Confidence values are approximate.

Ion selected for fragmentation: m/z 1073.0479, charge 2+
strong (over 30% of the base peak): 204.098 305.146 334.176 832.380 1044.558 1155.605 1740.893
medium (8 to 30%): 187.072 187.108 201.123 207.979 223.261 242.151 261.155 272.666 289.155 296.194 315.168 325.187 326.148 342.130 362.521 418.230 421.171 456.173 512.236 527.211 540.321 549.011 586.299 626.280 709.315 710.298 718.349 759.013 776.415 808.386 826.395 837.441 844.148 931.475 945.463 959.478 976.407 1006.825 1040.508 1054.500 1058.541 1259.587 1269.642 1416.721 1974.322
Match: SVFAPLNFNPIIENNVDNK - confident, 99%
Chemical formula: C97H149N25O30
Monoisotopic mass: 2144.0902 Da
Backbone bonds with an ion: 10 of 18
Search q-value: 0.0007
Explained peaks: b2+ (187.108) | y2+ (261.155) | internal PLN (325.187) | b3+ (334.176) | internal PLNFN (586.299) | y7+ (832.380) | y8+ (945.463) | y9+ (1058.541) | y10+ (1155.605) | y11+ (1269.642) | y12+ (1416.721) | y15+ (1740.893)

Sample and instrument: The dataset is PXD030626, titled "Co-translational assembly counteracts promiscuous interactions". The sample was prepared from Saccharomyces cerevisiae. The study asks whether structural motifs in yeast nucleoporins drive co-translational assembly of nuclear pore subcomplexes. Quantitative mass spectrometry of StrepII-tagged Nsp1 pull-downs compared complex composition between Nup57 wild-type and Nup57 mutant strains (alpha-beta domain deletion and CCS1 chimeras with Nup82). Sample conditions: material: affinity pull-down eluate. Protein cleavage by trypsin. The instrument used was Orbitrap Fusion Lumos. Note that fragments of known charge are reported as if singly charged.